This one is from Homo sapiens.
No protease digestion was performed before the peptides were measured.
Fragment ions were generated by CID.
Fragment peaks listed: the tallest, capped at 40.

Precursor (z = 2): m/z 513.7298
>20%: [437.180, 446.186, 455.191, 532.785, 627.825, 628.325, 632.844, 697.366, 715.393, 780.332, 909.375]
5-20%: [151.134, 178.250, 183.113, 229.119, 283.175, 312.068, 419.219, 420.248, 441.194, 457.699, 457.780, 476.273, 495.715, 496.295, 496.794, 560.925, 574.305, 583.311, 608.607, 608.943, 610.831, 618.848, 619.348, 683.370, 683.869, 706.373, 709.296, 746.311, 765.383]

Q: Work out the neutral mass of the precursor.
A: That works out to 1025.445 Da: (m/z − 1.00728) × 2.

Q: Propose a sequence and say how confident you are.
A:
  YGHYSTAEV (prob. 99%)

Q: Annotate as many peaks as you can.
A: 455.191 is b8 2+ | 909.375 is b8 | 780.332 is b7 | 446.186 is b8-H2O 2+ | 229.119 is y2-H2O | 419.219 is y4 | 709.296 is b6